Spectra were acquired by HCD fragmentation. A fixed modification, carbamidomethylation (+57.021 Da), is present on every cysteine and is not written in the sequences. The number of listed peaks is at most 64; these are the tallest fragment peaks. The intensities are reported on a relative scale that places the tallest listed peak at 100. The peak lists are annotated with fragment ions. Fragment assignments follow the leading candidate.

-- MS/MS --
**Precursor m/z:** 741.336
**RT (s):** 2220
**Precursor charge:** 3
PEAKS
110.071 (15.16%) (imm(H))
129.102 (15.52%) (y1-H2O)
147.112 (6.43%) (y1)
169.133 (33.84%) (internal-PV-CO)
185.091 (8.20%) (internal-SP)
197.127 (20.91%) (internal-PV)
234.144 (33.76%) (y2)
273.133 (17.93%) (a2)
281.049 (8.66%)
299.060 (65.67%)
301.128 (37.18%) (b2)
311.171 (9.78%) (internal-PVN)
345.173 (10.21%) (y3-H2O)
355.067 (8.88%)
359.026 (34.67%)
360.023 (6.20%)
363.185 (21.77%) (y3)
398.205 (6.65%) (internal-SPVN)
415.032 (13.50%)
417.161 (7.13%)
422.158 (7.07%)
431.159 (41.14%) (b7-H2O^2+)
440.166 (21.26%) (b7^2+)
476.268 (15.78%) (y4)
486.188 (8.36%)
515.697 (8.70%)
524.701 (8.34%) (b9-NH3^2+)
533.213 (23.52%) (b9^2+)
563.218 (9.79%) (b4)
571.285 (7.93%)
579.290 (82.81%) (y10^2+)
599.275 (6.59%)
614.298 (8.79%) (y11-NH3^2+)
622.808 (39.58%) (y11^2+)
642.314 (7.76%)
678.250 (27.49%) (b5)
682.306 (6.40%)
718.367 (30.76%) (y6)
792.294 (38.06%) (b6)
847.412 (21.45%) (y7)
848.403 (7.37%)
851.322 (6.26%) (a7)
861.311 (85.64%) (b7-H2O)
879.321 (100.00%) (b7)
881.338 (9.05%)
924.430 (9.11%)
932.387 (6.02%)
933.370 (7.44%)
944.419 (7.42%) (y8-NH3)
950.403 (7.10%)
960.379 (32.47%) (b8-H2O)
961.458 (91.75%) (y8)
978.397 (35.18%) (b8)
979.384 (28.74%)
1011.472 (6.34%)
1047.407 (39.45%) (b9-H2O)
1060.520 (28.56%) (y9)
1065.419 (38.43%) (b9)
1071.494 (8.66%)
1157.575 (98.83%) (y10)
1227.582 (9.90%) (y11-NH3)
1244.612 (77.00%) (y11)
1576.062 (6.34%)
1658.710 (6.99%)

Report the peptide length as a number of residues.
Residues: 19.

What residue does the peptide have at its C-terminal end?
K = lysine.

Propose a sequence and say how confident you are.
HYFDDNSVSPVNENQIESK
Conf.: 99%